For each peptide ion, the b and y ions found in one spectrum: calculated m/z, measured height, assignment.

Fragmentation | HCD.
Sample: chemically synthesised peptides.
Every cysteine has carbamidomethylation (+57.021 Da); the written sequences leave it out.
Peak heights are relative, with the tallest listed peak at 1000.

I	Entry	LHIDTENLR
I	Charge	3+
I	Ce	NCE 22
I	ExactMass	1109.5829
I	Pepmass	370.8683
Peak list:
175.119 170 <y1>
201.627 30 <y3++>
240.134 50 <b4++>
251.150 250 <b2>
288.203 250 <y2>
290.658 30 <b5++>
364.234 120 <b3>
402.246 1000 <y3>
479.261 240 <b4>
531.289 120 <y4>
580.309 300 <b5>
709.352 50 <b6>
823.394 20 <b7>
$$$$

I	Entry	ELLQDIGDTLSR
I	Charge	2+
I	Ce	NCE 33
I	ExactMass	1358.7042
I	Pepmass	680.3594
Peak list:
175.119 130 <y1>
243.134 650 <b2>
262.151 110 <y2>
356.218 80 <b3>
375.235 60 <y3>
381.211 10 <y7++>
476.283 420 <y4>
484.277 20 <b4>
502.754 30 <y9++>
559.296 20 <y10++>
591.310 110 <y5>
599.304 60 <b5>
648.331 1000 <y6>
761.415 470 <y7>
876.442 790 <y8>
1004.501 400 <y9>
1117.585 200 <y10>
$$$$

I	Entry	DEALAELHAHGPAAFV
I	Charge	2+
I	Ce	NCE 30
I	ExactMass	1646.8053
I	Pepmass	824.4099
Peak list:
245.077 550 <b2>
265.155 160 <y2>
316.114 1000 <b3>
336.192 20 <y3>
385.203 20 <y8++>
429.198 240 <b4>
500.235 130 <b5>
504.282 80 <y5>
544.262 30 <b10++>
561.303 120 <y6>
572.773 150 <b11++>
610.315 60 <y12++>
621.299 70 <b12++>
629.278 140 <b6>
656.818 650 <b13++>
666.857 80 <y13++>
692.336 810 <b14++>
698.362 180 <y7>
702.375 90 <y14++>
742.362 60 <b7>
765.870 240 <b15++>
766.896 30 <y15++>
769.399 130 <y8>
879.421 90 <b8>
906.458 190 <y9>
950.458 90 <b9>
1019.542 150 <y10>
1087.517 130 <b10>
1144.538 90 <b11>
1148.585 170 <y11>
1219.622 260 <y12>
1312.628 20 <b13>
1332.706 60 <y13>
1383.665 40 <b14>
1403.743 20 <y14>
$$$$

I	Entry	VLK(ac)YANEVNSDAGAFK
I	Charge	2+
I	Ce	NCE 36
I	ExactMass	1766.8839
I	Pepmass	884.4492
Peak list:
147.113 230 <y1>
213.160 300 <b2>
294.181 340 <y2>
365.218 90 <y3>
383.265 1000 <b3>
422.240 360 <y4>
493.277 650 <y5>
546.329 30 <b4>
608.304 180 <y6>
695.336 280 <y7>
809.379 500 <y8>
908.447 280 <y9>
1037.490 110 <y10>
1151.533 250 <y11>
1222.570 350 <y12>
1385.633 240 <y13>
$$$$

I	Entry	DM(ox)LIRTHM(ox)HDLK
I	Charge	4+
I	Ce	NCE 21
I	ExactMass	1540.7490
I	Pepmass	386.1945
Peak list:
147.113 120 <y1>
256.645 20 <y4++>
260.197 600 <y2>
263.070 210 <b2>
330.163 70 <y5++>
351.847 110 <y8+++>
375.224 60 <y3>
376.154 30 <b3>
389.541 440 <y9+++>
398.692 10 <y6++>
427.236 1000 <y10+++>
428.194 330 <b10+++>
442.226 30 <b7++>
449.216 30 <y7++>
476.248 150 <y11+++>
512.283 40 <y4>
527.267 10 <y8++>
583.809 30 <y9++>
584.273 80 <b9++>
641.787 30 <b10++>
645.339 10 <b5>
$$$$

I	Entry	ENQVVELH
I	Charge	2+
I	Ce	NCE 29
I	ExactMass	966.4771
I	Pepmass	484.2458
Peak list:
156.077 1000 <y1>
244.093 60 <b2>
269.161 400 <y2>
372.151 130 <b3>
398.203 470 <y3>
497.272 950 <y4>
596.340 350 <y5>
724.399 110 <y6>
$$$$